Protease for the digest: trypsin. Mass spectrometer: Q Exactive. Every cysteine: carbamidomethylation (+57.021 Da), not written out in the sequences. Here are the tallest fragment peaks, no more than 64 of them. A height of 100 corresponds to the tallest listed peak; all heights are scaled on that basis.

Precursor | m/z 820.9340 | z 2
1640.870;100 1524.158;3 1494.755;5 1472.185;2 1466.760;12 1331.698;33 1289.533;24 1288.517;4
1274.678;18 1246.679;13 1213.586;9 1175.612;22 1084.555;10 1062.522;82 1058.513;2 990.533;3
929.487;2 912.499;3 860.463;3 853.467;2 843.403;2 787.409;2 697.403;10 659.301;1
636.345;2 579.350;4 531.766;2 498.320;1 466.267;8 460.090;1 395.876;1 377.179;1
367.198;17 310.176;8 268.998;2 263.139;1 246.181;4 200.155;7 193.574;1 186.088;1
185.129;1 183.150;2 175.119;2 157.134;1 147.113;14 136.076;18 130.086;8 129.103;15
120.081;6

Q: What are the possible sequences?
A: VRDLNVYSDIVGYK, 99%

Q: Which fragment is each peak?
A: y1 (147.11), y2 (310.18), y3 (367.20), y4 (466.27), y5 (579.35), b6 (697.40), b7 (860.46), b9 (1062.52), b9^2 (531.77), b10 (1175.61), b11 (1274.68), b12 (1331.70), b13 (1494.76), y1-H2O (129.10), y1-NH3 (130.09), b8-H2O (929.49), a11 (1246.68), a13 (1466.76), parent (1640.87), int(VY) (263.14), imm. Y (136.08)

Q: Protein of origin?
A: GMP synthase [glutamine-hydrolyzing] (guaA, A0AAE6M8Q4, Treponema phagedenis), residues 24 to 37.

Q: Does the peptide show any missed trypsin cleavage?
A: 1 left uncut: after R2.

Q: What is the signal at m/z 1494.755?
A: Ion b13 is the peak at m/z 1494.755: the first 13 residues (VRDLNVYSDIVGY), charge 1+.